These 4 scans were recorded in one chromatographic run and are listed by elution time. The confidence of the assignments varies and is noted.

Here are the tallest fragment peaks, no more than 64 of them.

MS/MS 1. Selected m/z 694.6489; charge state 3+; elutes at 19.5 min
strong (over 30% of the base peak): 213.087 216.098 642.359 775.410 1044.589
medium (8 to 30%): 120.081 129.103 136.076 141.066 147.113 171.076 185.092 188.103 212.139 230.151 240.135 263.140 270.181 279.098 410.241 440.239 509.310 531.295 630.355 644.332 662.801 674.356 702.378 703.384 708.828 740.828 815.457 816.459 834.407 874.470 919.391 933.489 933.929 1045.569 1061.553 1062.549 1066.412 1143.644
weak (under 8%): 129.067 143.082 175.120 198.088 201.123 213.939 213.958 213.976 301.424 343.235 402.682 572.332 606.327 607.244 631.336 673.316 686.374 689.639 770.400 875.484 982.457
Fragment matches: 120.081 = imm. F, 175.120 = y1, 188.103 = a2, 198.088 = b2-H2O, 216.098 = b2, 402.682 = y6^2, 440.239 = y3, 607.244 = y9^2, 644.332 = y5, 673.316 = parent-CH4SO^3, 708.828 = y12-CH4SO^2, 740.828 = y12^2, 919.391 = y7, 933.929 = y16^2, 1066.412 = y8
Candidate peptides: {"NTGSNKPAVFM[+15.9949]DC[+57.0215]GFH[+57.0215]AR": "moderate"}

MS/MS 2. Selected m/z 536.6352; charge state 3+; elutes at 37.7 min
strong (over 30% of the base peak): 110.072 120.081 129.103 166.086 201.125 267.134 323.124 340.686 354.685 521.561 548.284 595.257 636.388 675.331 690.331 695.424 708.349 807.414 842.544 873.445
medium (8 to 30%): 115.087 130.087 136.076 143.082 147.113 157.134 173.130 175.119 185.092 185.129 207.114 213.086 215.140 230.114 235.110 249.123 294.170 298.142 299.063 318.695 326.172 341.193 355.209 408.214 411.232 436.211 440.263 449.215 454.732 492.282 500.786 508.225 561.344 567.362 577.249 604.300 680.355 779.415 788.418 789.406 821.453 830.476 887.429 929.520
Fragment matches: 110.072 = imm. H, 129.103 = y1-H2O, 130.087 = y1-NH3, 136.076 = imm. Y, 147.113 = y1, 318.695 = y5^2, 326.172 = internal EVP, 341.193 = y2, 440.263 = y3, 449.215 = b3, 548.284 = b4, 636.388 = y5, 873.445 = b7
Candidate peptides: {"RYEVPIDVPVVH[+57.0215]K": "high"}
Molecular formula: C74H118N20O20
Bonds covered: 7 of 12

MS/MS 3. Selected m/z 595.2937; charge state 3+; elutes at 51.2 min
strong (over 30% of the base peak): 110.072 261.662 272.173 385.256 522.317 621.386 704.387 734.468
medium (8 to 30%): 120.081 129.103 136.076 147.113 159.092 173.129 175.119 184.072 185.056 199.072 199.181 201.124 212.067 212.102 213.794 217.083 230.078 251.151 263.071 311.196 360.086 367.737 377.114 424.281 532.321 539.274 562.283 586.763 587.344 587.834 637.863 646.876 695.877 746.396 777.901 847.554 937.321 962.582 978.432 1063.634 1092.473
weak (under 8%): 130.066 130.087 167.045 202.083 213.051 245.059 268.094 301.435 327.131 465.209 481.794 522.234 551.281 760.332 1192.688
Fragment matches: 110.072 = imm. H, 175.119 = y1, 199.072 = internal DT-H2O, 202.083 = a2, 212.067 = b2-H2O, 213.051 = b2-NH3, 217.083 = internal DT, 230.078 = b2, 251.151 = internal HL, 261.662 = y4^2, 263.071 = internal M[+15.9949]D, 272.173 = y2, 311.196 = y5^2, 360.086 = b3-NH3, 367.737 = y6^2, 377.114 = b3, 385.256 = y3, 424.281 = y7^2, 481.794 = y8^2, 522.317 = y4, 532.321 = y9^2, 587.344 = y10-H2O^2, 587.834 = y10-NH3^2, 621.386 = y5, 637.863 = y11-H2O^2, 646.876 = y11^2, 695.877 = y12-NH3^2, 704.387 = y12^2, 734.468 = y6, 777.901 = y13^2, 847.554 = y7, 937.321 = b8, 962.582 = y8, 1063.634 = y9
Candidate peptides: {"N[+0.9840]NM[+15.9949]DTQTDIIVHLPR": "moderate", "NN[+0.9840]M[+15.9949]DTQTDIIVHLPR": "very low"}

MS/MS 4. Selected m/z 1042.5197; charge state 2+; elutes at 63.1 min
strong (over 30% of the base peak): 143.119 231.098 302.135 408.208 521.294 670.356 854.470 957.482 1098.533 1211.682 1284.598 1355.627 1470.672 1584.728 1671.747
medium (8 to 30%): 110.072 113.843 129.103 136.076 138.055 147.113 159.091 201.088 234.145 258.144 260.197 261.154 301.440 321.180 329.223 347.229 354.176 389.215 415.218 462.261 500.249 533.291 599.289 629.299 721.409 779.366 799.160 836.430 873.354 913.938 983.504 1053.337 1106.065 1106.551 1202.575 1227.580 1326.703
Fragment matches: 110.072 = imm. H, 143.119 = a1, 258.144 = b2, 260.197 = y2, 329.223 = y3-H2O, 347.229 = y3, 354.176 = b3-H2O, 462.261 = y4, 500.249 = b4, 533.291 = y5, 629.299 = b5, 670.356 = y6, 854.470 = y8, 873.354 = b7, 913.938 = y16^2, 957.482 = y17^2, 1211.682 = y11, 1284.598 = b11-NH3, 1326.703 = y12
Candidate peptides: {"[+57.0215]-ISNQEEDPFIAIHADSKL": "high"}
Molecular formula: C91H142N24O32
Bonds covered: 12 of 17

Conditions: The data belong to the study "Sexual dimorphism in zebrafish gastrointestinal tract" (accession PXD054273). The sample was taken from Danio rerio. Conditions of this sample: material: gastrointestinal tract. Peptides were generated by digestion with trypsin. Which instrument and fragmentation? Q Exactive HF and HCD.